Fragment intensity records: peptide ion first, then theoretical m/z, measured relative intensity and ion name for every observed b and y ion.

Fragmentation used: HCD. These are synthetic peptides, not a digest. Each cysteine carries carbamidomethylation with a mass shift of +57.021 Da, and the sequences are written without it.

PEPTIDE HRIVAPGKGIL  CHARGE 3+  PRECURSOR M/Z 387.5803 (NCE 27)
(132.102 41.4) "y1"
(147.587 5.3) "b2 2+"
(204.129 21.3) "b3 2+"
(245.186 4.4) "y2"
(253.664 86.5) "b4 2+"
(289.182 100.0) "b5 2+"
(292.692 75.5) "y6 2+"
(294.167 14.7) "b2"
(328.211 6.8) "y7 2+"
(337.708 4.5) "b6 2+"
(366.219 5.1) "b7 2+"
(407.251 12.0) "b3"
(430.267 22.1) "b8 2+"
(458.777 86.9) "b9 2+"
(487.324 16.7) "y5"
(506.320 47.0) "b4"
(512.337 4.2) "y10 2+"
(515.319 19.8) "b10 2+"
(577.357 85.0) "b5"
(584.377 95.4) "y6"
(655.414 15.0) "y7"
(674.410 2.4) "b6"
(731.431 14.0) "b7"
(859.526 2.5) "b8"
(916.548 3.3) "b9"

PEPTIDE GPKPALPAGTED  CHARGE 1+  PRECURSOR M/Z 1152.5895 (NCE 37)
(155.081 40.1) "b2"
(263.087 12.7) "y2"
(283.176 54.5) "b3"
(380.229 12.8) "b4"
(451.266 16.7) "b5"
(564.350 62.8) "b6"
(589.246 100.0) "y6"
(702.330 16.2) "y7"
(870.420 9.8) "y9"

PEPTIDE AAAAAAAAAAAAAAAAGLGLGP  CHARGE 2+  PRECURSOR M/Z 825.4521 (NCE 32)
(116.071 27.4) "y1"
(143.081 5.9) "b2"
(173.092 57.9) "y2"
(214.119 21.3) "b3"
(285.156 38.2) "b4"
(286.176 5.5) "y3"
(343.198 6.5) "y4"
(356.193 56.4) "b5"
(427.230 78.4) "b6"
(456.282 3.1) "y5"
(498.267 100.0) "b7"
(513.303 4.8) "y6"
(569.304 85.1) "b8"
(584.340 4.2) "y7"
(640.341 63.7) "b9"
(655.377 3.3) "y8"
(711.378 49.1) "b10"
(726.414 2.8) "y9"
(782.416 35.8) "b11"
(797.452 1.8) "y10"
(853.453 22.8) "b12"
(868.489 1.4) "y11"
(924.490 16.2) "b13"
(939.526 1.2) "y12"
(995.527 8.4) "b14"
(1066.564 4.4) "b15"
(1137.601 1.5) "b16"
(1194.623 2.2) "b17"

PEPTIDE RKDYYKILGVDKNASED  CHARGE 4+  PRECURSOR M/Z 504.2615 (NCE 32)
(134.045 100.0) "y1"
(200.619 1.7) "b3 2+"
(263.087 2.9) "y2"
(282.150 2.7) "b4 2+"
(285.203 2.4) "b2"
(350.119 2.2) "y3"
(360.878 2.3) "b8 3+"
(363.682 3.5) "b5 2+"
(400.230 14.0) "b3"
(427.730 49.0) "b6 2+"
(451.250 5.4) "b11 3+"
(484.272 76.4) "b7 2+"
(531.963 4.7) "b13 3+"
(540.814 50.1) "b8 2+"
(555.642 9.6) "b14 3+"
(563.294 4.2) "b4"
(569.324 38.2) "b9 2+"
(584.653 10.9) "b15 3+"
(618.859 22.8) "b10 2+"
(627.667 3.4) "b16 3+"
(663.294 5.1) "y6"
(676.372 27.4) "b11 2+"
(726.357 18.9) "b5"
(740.420 13.3) "b12 2+"
(778.321 10.5) "y7"
(797.441 4.4) "b13 2+"
(832.960 3.6) "b14 2+"
(854.452 17.7) "b6"
(876.476 3.2) "b15 2+"
(967.536 6.3) "b7"
(1080.620 2.0) "b8"

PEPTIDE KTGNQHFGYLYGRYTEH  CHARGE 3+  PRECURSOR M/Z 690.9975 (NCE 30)
(156.077 100.0) "y1"
(230.150 5.1) "b2"
(285.119 4.9) "y2"
(287.171 0.8) "b3"
(333.670 8.8) "b6 2+"
(381.680 1.2) "y6 2+"
(386.167 3.4) "y3"
(401.214 1.6) "b4"
(407.204 6.1) "b7 2+"
(435.714 16.7) "b8 2+"
(463.212 6.9) "y7 2+"
(517.246 22.2) "b9 2+"
(519.754 5.5) "y8 2+"
(529.273 5.1) "b5"
(549.230 2.6) "y4"
(573.788 11.4) "b10 2+"
(601.285 3.2) "y9 2+"
(629.796 6.5) "y10 2+"
(655.320 3.1) "b11 2+"
(666.332 18.6) "b6"
(703.330 13.4) "y11 2+"
(705.331 1.5) "y5"
(761.881 1.7) "b13 2+"
(762.353 21.7) "y6"
(771.860 14.9) "y12 2+"
(813.400 3.1) "b7"
(835.889 2.5) "y13 2+"
(843.413 1.4) "b14 2+"
(870.422 2.8) "b8"
(892.911 2.4) "y14 2+"
(893.937 5.5) "b15 2+"
(921.421 19.0) "y15 2+"
(925.416 31.8) "y7"
(958.458 34.3) "b16 2+"
(971.945 26.4) "y16 2+"
(1033.485 4.4) "b9"
(1038.500 12.2) "y8"
(1146.569 1.8) "b10"
(1201.564 3.9) "y9"
(1258.585 10.9) "y10"
(1405.654 2.5) "y11"

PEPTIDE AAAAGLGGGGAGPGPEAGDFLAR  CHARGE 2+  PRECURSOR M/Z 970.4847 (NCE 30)
(143.081 26.3) "b2"
(175.119 31.6) "y1"
(214.119 65.5) "b3"
(246.156 32.4) "y2"
(285.156 16.7) "b4"
(342.177 69.2) "b5"
(359.240 17.7) "y3"
(455.261 30.7) "b6"
(506.309 76.7) "y4"
(512.283 11.1) "b7"
(565.285 25.7) "y11 2+"
(569.304 7.8) "b8"
(593.796 21.5) "y12 2+"
(621.336 8.5) "y5"
(626.326 6.1) "b9"
(629.315 2.5) "y13 2+"
(657.826 2.0) "y14 2+"
(678.357 41.8) "y6"
(683.347 18.3) "b10"
(686.336 1.5) "y15 2+"
(714.847 3.3) "y16 2+"
(743.358 9.8) "y17 2+"
(749.394 36.3) "y7"
(754.384 12.4) "b11"
(799.900 5.0) "y18 2+"
(811.406 8.2) "b12"
(828.410 7.2) "y19 2+"
(863.929 5.1) "y20 2+"
(878.437 4.0) "y8"
(899.448 2.5) "y21 2+"
(965.480 2.0) "b14"
(975.489 34.5) "y9"
(1032.511 20.0) "y10"
(1129.564 89.1) "y11"
(1186.585 100.0) "y12"
(1191.575 1.2) "b16"
(1257.622 23.4) "y13"
(1314.644 27.3) "y14"
(1371.665 25.5) "y15"
(1428.687 40.1) "y16"
(1485.708 97.1) "y17"
(1598.792 8.2) "y18"
(1655.814 14.6) "y19"
(1726.851 2.5) "y20"

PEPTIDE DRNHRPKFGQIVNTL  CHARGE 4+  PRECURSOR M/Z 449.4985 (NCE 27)
(132.102 100.0) "y1"
(233.150 28.8) "y2"
(340.173 6.5) "b5 2+"
(412.883 10.0) "b10 3+"
(450.578 97.7) "b11 3+"
(483.600 48.3) "b12 3+"
(521.615 93.3) "b13 3+"
(555.297 36.5) "b14 3+"
(618.821 26.1) "b10 2+"
(675.363 44.8) "b11 2+"
(724.897 55.7) "b12 2+"
(781.919 38.2) "b13 2+"

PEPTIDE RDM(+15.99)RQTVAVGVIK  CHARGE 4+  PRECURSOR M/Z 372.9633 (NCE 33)
(147.113 100.0) "y1"
(258.181 3.5) "y5 2+"
(260.197 57.1) "y2"
(272.135 19.8) "b2"
(288.140 8.3) "b4 2+"
(352.169 9.4) "b5 2+"
(359.265 5.4) "y3"
(402.693 45.2) "b6 2+"
(416.287 70.3) "y4"
(452.227 40.3) "b7 2+"
(487.745 49.4) "b8 2+"
(515.355 16.5) "y5"
(565.790 6.7) "b10 2+"
(586.392 10.0) "y6"
(615.325 3.8) "b11 2+"

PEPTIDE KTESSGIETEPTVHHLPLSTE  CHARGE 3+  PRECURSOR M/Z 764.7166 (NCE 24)
(148.060 72.7) "y1"
(249.108 50.4) "y2"
(546.277 45.2) "y5"
(615.828 45.7) "y11 2+"
(703.362 18.5) "b7"
(817.394 25.2) "b15 2+"
(873.936 100.0) "b16 2+"
(979.005 46.8) "b18 2+"
(1022.521 35.5) "b19 2+"
(1062.495 35.9) "b10"
(1073.045 30.2) "b20 2+"
(1082.524 48.7) "y20 2+"
(1230.648 25.7) "y11"

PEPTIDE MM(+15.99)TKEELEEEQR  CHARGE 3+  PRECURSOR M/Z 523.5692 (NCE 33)
(175.119 23.1) "y1"
(216.614 0.9) "y3 2+"
(279.083 20.4) "b2"
(281.135 0.8) "y4 2+"
(303.178 50.8) "y2"
(319.138 3.9) "b5 2+"
(345.656 1.3) "y5 2+"
(380.131 5.9) "b3"
(383.659 9.1) "b6 2+"
(402.198 2.8) "y6 2+"
(432.220 42.7) "y3"
(440.201 7.6) "b7 2+"
(504.722 3.3) "b8 2+"
(508.226 3.2) "b4"
(531.241 0.7) "y8 2+"
(561.263 100.0) "y4"
(569.244 1.0) "b9 2+"
(595.288 15.0) "y9 2+"
(645.812 26.2) "y10 2+"
(690.305 88.2) "y5"
(719.330 46.3) "y11 2+"
(766.311 23.6) "b6"
(803.389 21.1) "y6"
(879.395 6.9) "b7"
(932.432 13.4) "y7"
(1008.438 1.9) "b8"
(1061.475 21.6) "y8"
(1137.480 0.3) "b9"
(1189.570 2.0) "y9"
(1290.617 0.5) "y10"

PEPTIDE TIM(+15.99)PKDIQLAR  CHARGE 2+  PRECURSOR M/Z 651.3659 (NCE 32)
(175.119 38.0) "y1"
(215.139 34.9) "b2"
(246.156 2.8) "y2"
(359.240 2.3) "y3"
(362.174 9.7) "b3"
(422.256 6.7) "y7 2+"
(470.782 22.9) "y8 2+"
(487.299 6.1) "y4"
(544.300 43.2) "y9 2+"
(600.383 17.5) "y5"
(715.410 22.9) "y6"
(843.505 11.0) "y7"
(940.557 100.0) "y8"
(1087.593 9.7) "y9"

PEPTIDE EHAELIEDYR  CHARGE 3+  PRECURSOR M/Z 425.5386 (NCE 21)
(175.119 13.8) "y1"
(267.109 4.9) "b2"
(291.630 5.2) "y4 2+"
(338.182 42.2) "y2"
(348.172 8.5) "y5 2+"
(453.209 27.2) "y3"
(467.188 17.7) "b4"
(580.273 100.0) "b5"
(582.252 91.6) "y4"
(693.357 13.3) "b6"
(695.336 7.8) "y5"

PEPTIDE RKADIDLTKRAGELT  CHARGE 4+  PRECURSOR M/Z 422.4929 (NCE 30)
(120.066 87.8) "y1"
(233.150 5.8) "y2"
(236.137 18.1) "b4 2+"
(285.203 2.9) "b2"
(292.679 8.2) "b5 2+"
(350.193 37.9) "b6 2+"
(356.240 2.8) "b3"
(406.735 16.3) "b7 2+"
(442.593 7.4) "b12 3+"
(457.259 3.5) "b8 2+"
(471.267 40.6) "b4"
(485.607 100.0) "b13 3+"
(521.306 4.0) "b9 2+"
(523.302 24.6) "b14 3+"
(552.306 4.2) "y10 2+"
(584.352 7.2) "b5"
(646.352 1.7) "y6"
(663.386 5.1) "b12 2+"
(699.378 45.6) "b6"
(727.907 83.0) "b13 2+"
(774.447 2.5) "y7"
(812.462 4.6) "b7"

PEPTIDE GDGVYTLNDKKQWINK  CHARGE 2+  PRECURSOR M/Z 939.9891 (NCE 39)
(147.113 23.0) "y1"
(173.056 35.3) "b2"
(230.077 100.0) "b3"
(261.156 73.8) "y2"
(329.146 28.8) "b4"
(374.240 17.9) "y3"
(560.319 15.5) "y4"
(596.304 5.3) "b11 2+"
(688.378 11.2) "y5"
(816.473 11.9) "y6"
(944.568 8.7) "y7"
(1173.637 8.7) "y9"
(1387.769 6.6) "y11"